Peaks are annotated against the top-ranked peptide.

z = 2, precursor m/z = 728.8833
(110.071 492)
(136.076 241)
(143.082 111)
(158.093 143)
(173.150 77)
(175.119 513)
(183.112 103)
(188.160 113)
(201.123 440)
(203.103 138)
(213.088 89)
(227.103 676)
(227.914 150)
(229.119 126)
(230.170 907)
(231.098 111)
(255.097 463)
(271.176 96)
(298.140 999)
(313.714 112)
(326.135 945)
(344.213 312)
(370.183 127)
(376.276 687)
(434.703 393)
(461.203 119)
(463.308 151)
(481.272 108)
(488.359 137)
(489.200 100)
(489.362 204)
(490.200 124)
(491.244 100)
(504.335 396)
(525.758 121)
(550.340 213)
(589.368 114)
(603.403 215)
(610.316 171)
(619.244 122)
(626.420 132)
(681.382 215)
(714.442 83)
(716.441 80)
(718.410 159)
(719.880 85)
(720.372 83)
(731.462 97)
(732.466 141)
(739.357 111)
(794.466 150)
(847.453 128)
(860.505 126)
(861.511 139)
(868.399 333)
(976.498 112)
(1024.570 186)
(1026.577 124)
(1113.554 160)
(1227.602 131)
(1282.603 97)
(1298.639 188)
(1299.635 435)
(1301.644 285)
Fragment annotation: y1 +R 175.119, y5 589.368, y6 +E 718.410, y7 +E 847.453, y8 +E 976.498, y9 +H 1113.554, b1 +[TMT6plex]-N 344.213, b2 +H 481.272, b3 +E 610.316, b4 +E 739.357, b5 +E 868.399, b5^2 434.703, b6^2 +I 491.244, y1-NH3 158.093, y2-NH3 271.176, b7-H2O^2 525.758, parent-H2O^2 719.880, parent-NH3^2 720.372, imm(H) 110.071, cleaved tag 230.170
What it could be:
#1 [TMT6plex]-NHEEEISTLR [near certain, 99%]
Modified residues: a TMT 6/10/11-plex tag on the N-terminus
Calculated monoisotopic mass: 1455.7521 Da
Error: -0.0 ppm
Matched intensity: 31%
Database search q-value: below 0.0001
From protein: Keratin, type I cytoskeletal 19 (KRT19, P08727)
Location: 217-226
Protein's organism: Homo sapiens
Neutral mass: 1455.752 Da
Residues whose order the peaks leave open: S7-L9

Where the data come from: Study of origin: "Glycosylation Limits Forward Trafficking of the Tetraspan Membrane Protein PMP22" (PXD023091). The sample derives from Homo sapiens. Sample conditions: strain: HEK293; material: cell lysate; treatment: anti-myc co-immunoprecipitation (PMP22 bait); extract: anti-myc immunoprecipitate; method: TMT 6-plex, MudPIT LC-MS/MS. The digestion used trypsin. Fragmentation | HCD.